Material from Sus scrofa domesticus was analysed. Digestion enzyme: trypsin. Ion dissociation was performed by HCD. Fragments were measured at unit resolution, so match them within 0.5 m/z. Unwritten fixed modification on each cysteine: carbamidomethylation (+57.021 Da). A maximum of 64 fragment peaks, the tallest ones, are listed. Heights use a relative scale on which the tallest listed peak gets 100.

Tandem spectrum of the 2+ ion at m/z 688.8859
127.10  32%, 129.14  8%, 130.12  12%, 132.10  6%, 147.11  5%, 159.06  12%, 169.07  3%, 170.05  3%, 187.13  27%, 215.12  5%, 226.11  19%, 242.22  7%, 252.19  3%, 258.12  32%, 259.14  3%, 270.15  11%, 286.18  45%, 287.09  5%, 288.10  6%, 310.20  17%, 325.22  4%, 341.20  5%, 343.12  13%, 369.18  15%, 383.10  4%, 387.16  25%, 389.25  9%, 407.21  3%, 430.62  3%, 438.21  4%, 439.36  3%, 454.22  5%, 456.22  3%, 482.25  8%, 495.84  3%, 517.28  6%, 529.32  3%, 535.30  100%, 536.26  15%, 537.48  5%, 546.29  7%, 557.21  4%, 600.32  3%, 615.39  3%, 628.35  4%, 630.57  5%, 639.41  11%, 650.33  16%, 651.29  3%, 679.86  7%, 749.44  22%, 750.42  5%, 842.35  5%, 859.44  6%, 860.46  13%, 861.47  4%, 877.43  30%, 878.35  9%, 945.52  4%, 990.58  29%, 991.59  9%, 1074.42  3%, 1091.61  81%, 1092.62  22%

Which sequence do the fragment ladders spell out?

The neutral mass calculated from the precursor m/z 688.8859 and charge 2+ is 1375.757 Da.

y ladder, read from the C-terminal end, beginning with water plus a proton (19.018):
y1 147.11: +128.09 = K/Q
y2 310.20: +163.09 = Y
y3 438.21: +128.01 = K/Q
y4 535.30: +97.09 = P
y5 650.33: +115.03 = D
y6 749.44: +99.11 = V
y7 877.43: +127.99 = K/Q
y8 990.58: +113.15 = L/I
y9 1091.61: +101.03 = T
Whole peptide (MH+) minus the last y ion: 285.15 = possibly E + R, or V + W (order not shown)

The b-ion series, read from the N-terminus, with a start of 1.007 (one proton):
b2 286.18: +285.17 = possibly E + R, or V + W (order not shown)
b3 387.16: +100.98 = T
b5 628.35: +241.19 = possibly K/Q + L/I (order not shown)
b7 842.35: +214.00 = possibly D + V, or L/I + T (order not shown)

Result: <gap 285.17>TL(K/Q)VDP(K/Q)Y(K/Q), incomplete where a mass is shown. L stands for leucine or isoleucine, which have the same mass.

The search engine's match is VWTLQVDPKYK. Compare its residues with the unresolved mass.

VW accounts for the 285.17 gap (calc. 285.148).
The peptide's calculated mass is 1375.750 Da.

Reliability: 0.99
Identified fragments: [(129.14, "y1-H2O"), (130.12, "y1-NH3"), (147.11, "y1"), (159.06, "W immonium"), (258.12, "a2"), (286.18, "b2"), (310.20, "y2"), (369.18, "b3-H2O"), (387.16, "b3"), (438.21, "y3"), (482.25, "b4-H2O"), (495.84, "y8^2+"), (517.28, "y4-H2O"), (535.30, "y4"), (536.26, "y4 isotope"), (546.29, "y9^2+"), (600.32, "a5"), (628.35, "b5"), (639.41, "y10^2+"), (650.33, "y5"), (651.29, "y5 isotope"), (679.86, "prec-H2O^2+"), (749.44, "y6"), (750.42, "y6 isotope"), (842.35, "b7"), (859.44, "y7-H2O"), (860.46, "y7-NH3"), (861.47, "y7-NH3 isotope"), (877.43, "y7"), (878.35, "y7 isotope"), (990.58, "y8"), (991.59, "y8 isotope"), (1091.61, "y9"), (1092.62, "y9 isotope")]